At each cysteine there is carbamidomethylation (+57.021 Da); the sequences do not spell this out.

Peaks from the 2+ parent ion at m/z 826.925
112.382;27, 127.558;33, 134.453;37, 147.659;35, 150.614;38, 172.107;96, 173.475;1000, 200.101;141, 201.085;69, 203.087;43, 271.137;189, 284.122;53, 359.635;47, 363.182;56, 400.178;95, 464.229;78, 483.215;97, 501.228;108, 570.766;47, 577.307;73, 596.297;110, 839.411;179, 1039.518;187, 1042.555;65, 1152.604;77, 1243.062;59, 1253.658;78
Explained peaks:
- 363.182: y3
- 464.229: y4
- 577.307: y5
- 839.411: y7
- 1039.518: y9
- 1152.604: y10
- 1253.658: y11
- 200.101: b2
- 271.137: b3
- 400.178: b4
- 501.228: b5
- 483.215: b5-H2O
- 596.297: b6-H2O
- 172.107: a2
- 201.085: int. AE
Call: (carb)-GVAETLSIFDLTSEK, highly likely
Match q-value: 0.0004
Neutral mass: 1651.835 Da
Order not shown by the fragments: G1-V2, S7-I8, F9-D10, S13-K15

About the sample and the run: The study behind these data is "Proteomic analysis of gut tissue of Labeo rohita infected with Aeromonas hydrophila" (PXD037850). Species sampled: Labeo rohita. Sample conditions: material: intestine tissue; treatment: vehicle (PBS injection); time: 48 hours post infection. For digestion, trypsin was used. Fragmentation was carried out by HCD, with Orbitrap Fusion as the instrument.